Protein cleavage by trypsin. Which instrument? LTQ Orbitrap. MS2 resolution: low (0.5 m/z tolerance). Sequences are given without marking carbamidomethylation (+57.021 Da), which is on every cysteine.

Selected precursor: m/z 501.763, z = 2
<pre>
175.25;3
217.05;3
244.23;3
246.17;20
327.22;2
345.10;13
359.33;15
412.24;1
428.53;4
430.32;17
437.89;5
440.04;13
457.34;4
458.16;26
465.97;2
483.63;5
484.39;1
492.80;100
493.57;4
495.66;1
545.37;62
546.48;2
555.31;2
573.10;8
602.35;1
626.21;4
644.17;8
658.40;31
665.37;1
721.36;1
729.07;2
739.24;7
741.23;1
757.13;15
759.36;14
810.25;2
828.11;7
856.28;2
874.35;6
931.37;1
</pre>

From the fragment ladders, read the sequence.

Precursor m/z = 501.763, charge = 2+, neutral mass = 1001.511 Da.

y series, C-terminal residue first, counted from water plus a proton (19.018):
y1 175.25: +156.23 = R
y2 246.17: +70.92 = A
y3 359.33: +113.16 = L/I
y4 430.32: +70.99 = A
y5 545.37: +115.05 = D
y6 658.40: +113.03 = L/I
y7 759.36: +100.96 = T
y8 874.35: +114.99 = D
Gap between the last y ion and the whole peptide (MH+): 128.17 = perhaps K/Q, or A + G (order unknown)

Here is the b series, read from the N-terminus and starting from a proton (1.007):
b(n) 244.23: +243.22 = perhaps D + K/Q, or E + N, or G + W, or R + S (order unknown)
b(n) 345.10: +100.87 = T
b(n) 458.16: +113.06 = L/I
b(n) 573.10: +114.94 = D
b(n) 644.17: +71.07 = A
b(n) 757.13: +112.96 = L/I
Step from the final b ion to the whole peptide (MH+ - H2O): 227.38 = perhaps A + R, or K/Q + V, or L/I + N (order unknown)

These steps get as far as <128.17>DTLDALAR, leaving the gaps open. Read L as L or I.

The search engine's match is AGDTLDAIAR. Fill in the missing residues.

128.17 = AG (calculated 128.059)
Total: 1001.514 Da calculated, 1001.511 Da from the precursor.

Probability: 0.99
Interpreted peaks:
- 492.80: p-H2O 2+
- 545.37: y(5)
- 658.40: y(6)
- 458.16: b(5)
- 246.17: y(2)
- 430.32: y(4)
- 757.13: b(8)
- 359.33: y(3)
- 759.36: y(7)
- 345.10: b(4)
- 440.04: b(5)-H2O
- 644.17: b(7)
- 573.10: b(6)
- 739.24: b(8)-H2O
- 874.35: y(8)
- 437.89: y(8) 2+
- 457.34: y(9)-H2O 2+
- 626.21: b(7)-H2O
- 175.25: y(1)
- 244.23: b(3)
- 555.31: b(6)-H2O
- 546.48: y(5) isotope